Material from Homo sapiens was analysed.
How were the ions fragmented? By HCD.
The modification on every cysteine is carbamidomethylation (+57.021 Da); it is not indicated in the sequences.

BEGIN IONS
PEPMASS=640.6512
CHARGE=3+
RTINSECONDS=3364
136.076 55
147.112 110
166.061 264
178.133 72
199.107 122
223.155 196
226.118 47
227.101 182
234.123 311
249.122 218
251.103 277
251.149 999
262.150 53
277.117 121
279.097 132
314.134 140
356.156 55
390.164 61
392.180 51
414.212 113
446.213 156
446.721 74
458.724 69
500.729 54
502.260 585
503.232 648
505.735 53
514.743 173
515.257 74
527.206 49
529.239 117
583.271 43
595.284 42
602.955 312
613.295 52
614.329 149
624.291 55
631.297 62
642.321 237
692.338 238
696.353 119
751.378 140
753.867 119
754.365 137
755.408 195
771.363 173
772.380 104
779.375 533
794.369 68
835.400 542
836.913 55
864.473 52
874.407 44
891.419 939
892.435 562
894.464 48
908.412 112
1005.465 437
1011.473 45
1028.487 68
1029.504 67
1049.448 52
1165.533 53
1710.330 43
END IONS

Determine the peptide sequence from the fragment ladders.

Precursor m/z 640.6512 at 3+ works out to 1918.932 Da neutral mass.

y series, read from the C-terminus, starting from water plus a proton (19.018):
y1 147.112: +128.094 = K
y? 502.260: +355.148 = a stretch of undetermined residues
y? 631.297: +129.037 = E
y? 794.369: +163.072 = Y
y? 891.419: +97.050 = P
y? 1165.533: +274.114 = possibly H + H
Taking the last y ion from MH+ leaves 754.41 = a stretch of undetermined residues

b series (read from the N-terminus; start 1.007, a proton):
b2 251.149: +250.142 = a mass that would fit H + L/I
b3 414.212: +163.063 = Y
b4 529.239: +115.027 = D
b5 642.321: +113.082 = L/I
b6 755.408: +113.087 = L/I

Reading, N- to C-terminus: [250.142 Da]YDLL[274.114 Da]PYE[355.148 Da]K (unresolved stretches are given as masses). L stands for leucine or isoleucine, which have the same mass.

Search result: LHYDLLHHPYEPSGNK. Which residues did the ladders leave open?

250.142: LH, 250.143 by calculation
274.114: HH, 274.118 by calculation
355.148: PSGN, 355.149 by calculation
Total: 1918.933 Da calculated, 1918.932 Da from the precursor.

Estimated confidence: almost certain, 99%
Peak labels:
- y1 +K, 147.112
- y5, 502.260
- y6 +E, 631.297
- y7 +Y, 794.369
- y8 +P, 891.419
- y8^2+, 446.213
- y9^2+ +H, 514.743
- y10 +H, 1165.533
- y10^2+, 583.271
- y12^2+ +LL, 696.353
- y13^2+ +D, 753.867
- y14^2+ +Y, 835.400
- y15^3+ +H, 602.955
- b2 +LH, 251.149
- b3 +Y, 414.212
- b4 +D, 529.239
- b5 +L, 642.321
- b6 +L, 755.408
- y6-18, 613.295
- y9-18^2+, 505.735
- a2, 223.155
- a5, 614.329
- int(EP-28), 199.107
- int(EP), 227.101
- int(YD-28), 251.103
- int(YD), 279.097
- int(EPS), 314.134
- int(PSGN), 356.156
- int(PYE), 390.164
- int(YDL), 392.180
- Imm-Y, 136.076
- y13^2+ 13C, 754.365